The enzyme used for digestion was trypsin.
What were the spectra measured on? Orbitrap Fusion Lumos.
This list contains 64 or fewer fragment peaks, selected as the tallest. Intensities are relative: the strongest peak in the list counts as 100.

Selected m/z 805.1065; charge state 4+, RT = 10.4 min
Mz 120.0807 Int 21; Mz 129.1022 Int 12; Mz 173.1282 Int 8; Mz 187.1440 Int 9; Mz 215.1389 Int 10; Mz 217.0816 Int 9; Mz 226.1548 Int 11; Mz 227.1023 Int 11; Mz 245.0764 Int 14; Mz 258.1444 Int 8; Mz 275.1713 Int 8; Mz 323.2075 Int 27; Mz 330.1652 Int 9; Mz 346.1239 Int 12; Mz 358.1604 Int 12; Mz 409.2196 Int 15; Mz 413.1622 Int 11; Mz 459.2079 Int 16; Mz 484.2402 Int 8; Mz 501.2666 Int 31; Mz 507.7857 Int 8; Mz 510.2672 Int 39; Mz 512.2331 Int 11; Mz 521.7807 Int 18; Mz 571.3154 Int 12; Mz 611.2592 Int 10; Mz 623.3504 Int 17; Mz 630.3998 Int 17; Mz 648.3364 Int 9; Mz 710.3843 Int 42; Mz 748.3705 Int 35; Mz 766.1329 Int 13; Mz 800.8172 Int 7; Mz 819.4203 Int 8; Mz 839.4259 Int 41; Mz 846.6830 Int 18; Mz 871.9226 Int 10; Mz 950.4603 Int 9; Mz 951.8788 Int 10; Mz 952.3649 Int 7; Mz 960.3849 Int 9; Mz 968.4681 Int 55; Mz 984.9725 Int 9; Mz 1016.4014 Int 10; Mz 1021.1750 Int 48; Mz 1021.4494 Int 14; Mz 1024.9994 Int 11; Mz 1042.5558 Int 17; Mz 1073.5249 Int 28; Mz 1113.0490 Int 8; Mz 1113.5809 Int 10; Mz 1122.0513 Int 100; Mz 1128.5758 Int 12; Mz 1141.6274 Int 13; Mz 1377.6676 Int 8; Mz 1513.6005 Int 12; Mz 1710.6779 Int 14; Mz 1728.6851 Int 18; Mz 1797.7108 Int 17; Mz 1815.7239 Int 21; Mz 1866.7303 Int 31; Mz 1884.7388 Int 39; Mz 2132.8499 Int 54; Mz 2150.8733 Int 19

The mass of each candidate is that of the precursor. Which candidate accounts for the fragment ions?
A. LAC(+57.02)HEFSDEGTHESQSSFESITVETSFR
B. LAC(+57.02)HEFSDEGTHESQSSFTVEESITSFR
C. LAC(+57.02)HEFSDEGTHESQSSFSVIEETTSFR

Final answer: B, LAC(+57.02)HEFSDEGTHESQSSFTVEESITSFR. Counting the matched b and y ions gives 10 for A, 14 for B and 9 for C.

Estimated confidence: secure, 99%
Assignments:
m/z 409.2196: y3
m/z 510.2672: y4
m/z 623.3504: y5
m/z 710.3843: y6
m/z 839.4259: y7
m/z 968.4681: y8
m/z 611.2592: b5
m/z 960.3849: b8
m/z 1513.6005: b13
m/z 800.8172: b14^2
m/z 1728.6851: b15
m/z 1815.7239: b16
m/z 951.8788: b17^2
m/z 2150.8733: b19
m/z 950.4603: y8-H2O
m/z 1710.6779: b15-H2O
m/z 1797.7108: b16-H2O
m/z 1884.7388: b17-H2O
m/z 1016.4014: b18-H2O^2
m/z 2132.8499: b19-H2O
m/z 187.1440: int IT-CO
m/z 215.1389: int IT
m/z 217.0816: int ES
m/z 245.0764: int DE
m/z 330.1652: int TVE
m/z 346.1239: int EES
m/z 358.1604: int VEE
m/z 459.2079: int TVEE
m/z 120.0807: imm. F